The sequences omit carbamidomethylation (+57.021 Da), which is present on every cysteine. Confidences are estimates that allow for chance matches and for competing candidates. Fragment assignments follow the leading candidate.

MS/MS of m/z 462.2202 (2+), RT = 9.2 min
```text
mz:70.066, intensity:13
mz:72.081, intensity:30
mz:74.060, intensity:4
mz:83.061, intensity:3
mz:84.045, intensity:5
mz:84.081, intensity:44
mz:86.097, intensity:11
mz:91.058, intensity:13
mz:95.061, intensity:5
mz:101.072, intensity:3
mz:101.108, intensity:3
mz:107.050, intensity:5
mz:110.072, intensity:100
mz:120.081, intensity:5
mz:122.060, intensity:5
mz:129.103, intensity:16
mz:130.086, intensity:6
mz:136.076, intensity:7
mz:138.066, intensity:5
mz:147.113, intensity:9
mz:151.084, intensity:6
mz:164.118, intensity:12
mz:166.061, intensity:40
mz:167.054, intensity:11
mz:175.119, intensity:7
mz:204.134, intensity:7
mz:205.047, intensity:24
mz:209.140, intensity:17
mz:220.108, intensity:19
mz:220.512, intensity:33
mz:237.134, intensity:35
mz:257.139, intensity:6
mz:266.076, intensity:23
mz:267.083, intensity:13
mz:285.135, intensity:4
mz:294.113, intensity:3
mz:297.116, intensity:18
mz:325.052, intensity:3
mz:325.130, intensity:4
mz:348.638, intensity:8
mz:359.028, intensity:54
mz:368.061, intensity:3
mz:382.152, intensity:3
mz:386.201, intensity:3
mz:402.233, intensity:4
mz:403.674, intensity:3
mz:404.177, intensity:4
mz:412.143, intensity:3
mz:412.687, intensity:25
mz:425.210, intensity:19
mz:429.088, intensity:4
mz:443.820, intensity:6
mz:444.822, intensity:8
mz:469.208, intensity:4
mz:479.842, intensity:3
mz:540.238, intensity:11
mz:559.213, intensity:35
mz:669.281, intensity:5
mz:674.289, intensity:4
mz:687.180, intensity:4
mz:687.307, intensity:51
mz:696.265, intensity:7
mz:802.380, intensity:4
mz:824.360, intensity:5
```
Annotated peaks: 147.113 y(1) +K; 204.134 y(2) +G; 540.238 y(5) +D[Cation:Na]QA; 687.307 y(6) +F; 824.360 y(7) +H; 412.687 y(7) 2+; 237.134 b(2) +VH; 129.103 y(1)-H2O; 130.086 y(1)-NH3; 386.201 y(4)-NH3; 404.177 y(7)-NH3 2+; 209.140 a(2); 72.081 imm(V); 84.045 imm(Q-NH3); 84.081 imm(K-NH3); 101.072 imm(Q); 101.108 imm(K); 110.072 imm(H); 120.081 imm(F)
Sequence: VHFDQAGK + a sodium ion in place of a proton (+21.982 Da) (site open)
Confidence: very likely

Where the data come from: The sample originates from Saccharomyces cerevisiae. Conditions of this sample: strain: BY4741; material: anti-HA immunoprecipitate of cell lysate; genotype: rub1 deletion expressing HA-tagged P. falciparum NEDD8; treatment: anti-HA immunoprecipitation; medium: YPD; extract: in-gel tryptic digest. The proteins had been digested by trypsin. The peptide ions were fragmented by HCD; the mass spectrometer was Q Exactive HF.